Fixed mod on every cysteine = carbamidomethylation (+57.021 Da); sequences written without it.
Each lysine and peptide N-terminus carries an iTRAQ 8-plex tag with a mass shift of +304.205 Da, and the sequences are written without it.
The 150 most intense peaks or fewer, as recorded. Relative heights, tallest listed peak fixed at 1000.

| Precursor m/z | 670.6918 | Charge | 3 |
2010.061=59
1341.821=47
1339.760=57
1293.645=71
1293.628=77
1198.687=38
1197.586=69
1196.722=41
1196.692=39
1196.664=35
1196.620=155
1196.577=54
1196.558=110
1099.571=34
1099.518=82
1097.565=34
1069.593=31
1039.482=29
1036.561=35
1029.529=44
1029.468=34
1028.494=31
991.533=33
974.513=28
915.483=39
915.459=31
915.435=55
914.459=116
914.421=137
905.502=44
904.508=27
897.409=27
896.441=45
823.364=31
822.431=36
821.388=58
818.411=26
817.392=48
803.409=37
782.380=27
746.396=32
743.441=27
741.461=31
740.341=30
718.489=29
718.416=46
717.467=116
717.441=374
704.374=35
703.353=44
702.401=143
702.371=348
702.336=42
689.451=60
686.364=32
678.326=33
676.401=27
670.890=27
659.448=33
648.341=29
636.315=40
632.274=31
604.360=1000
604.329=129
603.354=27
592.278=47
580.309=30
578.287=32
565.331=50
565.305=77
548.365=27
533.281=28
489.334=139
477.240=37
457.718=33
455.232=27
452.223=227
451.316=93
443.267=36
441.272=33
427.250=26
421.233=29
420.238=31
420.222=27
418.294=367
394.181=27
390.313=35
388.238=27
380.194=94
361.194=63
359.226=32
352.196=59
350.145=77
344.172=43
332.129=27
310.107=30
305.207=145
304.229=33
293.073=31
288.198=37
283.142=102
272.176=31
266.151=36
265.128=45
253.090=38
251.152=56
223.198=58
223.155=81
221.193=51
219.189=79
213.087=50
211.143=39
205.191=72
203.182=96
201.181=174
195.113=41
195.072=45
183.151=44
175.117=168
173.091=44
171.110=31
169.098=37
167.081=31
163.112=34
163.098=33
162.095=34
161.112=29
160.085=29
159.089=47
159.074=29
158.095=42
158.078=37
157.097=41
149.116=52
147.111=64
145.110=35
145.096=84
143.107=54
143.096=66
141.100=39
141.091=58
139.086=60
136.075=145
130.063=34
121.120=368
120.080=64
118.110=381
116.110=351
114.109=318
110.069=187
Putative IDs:
  IADLPPANPDHIGGYR - 0.99
Modified residues: only the fixed ones; Formula: C83[13C]7H140N25[15N]O26; Calculated monoisotopic mass: 2009.0637 Da; Cleavages seen: 13 of 15; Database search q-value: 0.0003; Source protein: EF-hand domain-containing protein (SLC25A12, A0ABI7Z8B5); Protein positions: 627-642; Measured neutral mass: 2009.054 Da
Fragment assignments: 110.069 (Imm-H), 114.109 (reporter), 116.110 (reporter), 118.110 (reporter), 121.120 (reporter), 136.075 (Imm-Y), 141.100 (internal PA-CO), 158.095 (y1-NH3+), 169.098 (internal PA), 175.117 (y1+), 195.113 (internal PP), 211.143 (internal LP), 213.087 (internal PD), 253.090 (internal DH), 266.151 (internal PPA), 350.145 (internal PDH), 380.194 (internal PPAN), 418.294 (b1+), 452.223 (y4+), 457.718 (y8++), 477.240 (internal PPANP), 489.334 (b2+), 565.305 (y5+), 604.360 (b3+), 632.274 (internal PANPDH), 689.451 (a4+), 702.371 (y6+), 717.441 (b4+), 817.392 (y7+), 896.441 (y8-H2O+), 897.409 (y8-NH3+), 914.459 (y8+), 915.459 (y8+ isotope), 1028.494 (y9+), 1099.518 (y10+), 1196.577 (y11+), 1293.628 (y12+), 2010.061 (prec+)

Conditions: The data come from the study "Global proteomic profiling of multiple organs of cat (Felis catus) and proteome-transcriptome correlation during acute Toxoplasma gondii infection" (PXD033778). The sample is from Felis catus. Sample details: time: 7 days post-infection. The proteins underwent trypsin digestion. The mass spectrometer used for acquisition was TripleTOF 5600.